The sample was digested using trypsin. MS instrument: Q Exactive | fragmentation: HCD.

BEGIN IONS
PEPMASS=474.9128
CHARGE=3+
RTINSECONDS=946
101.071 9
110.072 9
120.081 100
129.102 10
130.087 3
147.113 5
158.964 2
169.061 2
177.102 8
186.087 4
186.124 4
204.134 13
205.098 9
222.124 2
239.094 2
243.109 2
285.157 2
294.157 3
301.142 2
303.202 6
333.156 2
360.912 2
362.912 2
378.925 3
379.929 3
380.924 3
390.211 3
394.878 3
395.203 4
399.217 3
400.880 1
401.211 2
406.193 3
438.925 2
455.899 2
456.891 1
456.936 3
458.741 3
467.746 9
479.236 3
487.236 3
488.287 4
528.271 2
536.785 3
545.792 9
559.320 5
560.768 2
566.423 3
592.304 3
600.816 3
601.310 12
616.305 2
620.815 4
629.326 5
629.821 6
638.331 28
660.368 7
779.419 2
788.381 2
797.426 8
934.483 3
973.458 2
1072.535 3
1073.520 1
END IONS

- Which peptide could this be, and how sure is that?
  1) FGQGVHHTAGQVGK: firm

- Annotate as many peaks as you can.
  101.07: Q immonium | 110.07: H immonium | 120.08: F immonium | 129.10: y1-H2O | 130.09: y1-NH3 | 147.11: y1 | 177.10: a2 | 186.09: int GQ | 186.12: y2-H2O | 204.13: y2 | 205.10: b2 | 243.11: int GQG | 285.16: int QGV | 294.16: int GVH | 303.20: y3 | 333.16: b3 | 390.21: y8-H2O++ | 399.22: y8++ | 458.74: y9-H2O++ | 467.75: y9++ | 488.29: y5 | 536.79: y11-H2O++ | 545.79: y11++ | 559.32: y6 | 560.77: b11++ | 600.82: y12-H2O++ | 601.31: y12-NH3++ | 629.33: y13-H2O++ | 629.82: y13-NH3++ | 638.33: y13++ | 660.37: y7 | 779.42: y8-H2O | 797.43: y8 | 934.48: y9

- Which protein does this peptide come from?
  Suprabasin (SBSN, Q6UWP8), residues 278 to 291.